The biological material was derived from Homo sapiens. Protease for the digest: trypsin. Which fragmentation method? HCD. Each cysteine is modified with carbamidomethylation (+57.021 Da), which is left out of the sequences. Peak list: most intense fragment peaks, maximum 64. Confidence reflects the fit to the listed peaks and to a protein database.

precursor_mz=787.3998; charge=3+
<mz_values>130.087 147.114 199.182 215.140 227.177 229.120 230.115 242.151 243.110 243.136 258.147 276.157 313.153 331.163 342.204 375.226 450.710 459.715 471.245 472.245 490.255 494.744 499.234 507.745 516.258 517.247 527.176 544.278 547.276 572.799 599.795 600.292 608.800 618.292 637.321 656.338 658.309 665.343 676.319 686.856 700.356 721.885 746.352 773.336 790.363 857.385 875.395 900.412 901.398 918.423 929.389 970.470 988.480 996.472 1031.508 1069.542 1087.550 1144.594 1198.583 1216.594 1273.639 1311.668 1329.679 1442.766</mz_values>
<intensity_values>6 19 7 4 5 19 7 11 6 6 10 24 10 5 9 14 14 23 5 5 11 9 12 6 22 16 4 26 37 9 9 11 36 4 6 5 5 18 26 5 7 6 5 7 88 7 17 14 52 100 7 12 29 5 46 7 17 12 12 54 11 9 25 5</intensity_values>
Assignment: AGTTWTQEIVELIQNEGDVEK
Certainty: 0.99
Next best: none
Modified residues: none | Theoretical neutral mass: 2359.1543 Da | Bond coverage: 18 of 20 | Observed mass: 2359.178 Da
What each peak is:
147.114	y1
276.157	y2
375.226	y3
490.255	y4
547.276	y5
676.319	y6
790.363	y7
918.423	y8
459.715	y8^2
1031.508	y9
516.258	y9^2
1144.594	y10
572.799	y10^2
1273.639	y11
637.321	y11^2
686.856	y12^2
230.115	b3
331.163	b4
517.247	b5
618.292	b6
746.352	b7
875.395	b8
988.480	b9
1087.550	b10
1216.594	b11
1329.679	b12
1442.766	b13
130.087	y1-17
258.147	y2-18
472.245	y4-18
658.309	y6-18
773.336	y7-17
900.412	y8-18
901.398	y8-17
450.710	y8-18^2
507.745	y9-17^2
313.153	b4-18
499.234	b5-18
857.385	b8-18
970.470	b9-18
1069.542	b10-18
1198.583	b11-18
1311.668	b12-18
199.182	internal LI-28
215.140	internal EI-28
227.177	internal LI
229.120	internal VE
242.151	internal IQ
243.110	internal QN
243.136	internal EI
342.204	internal EIV
471.245	internal EIVE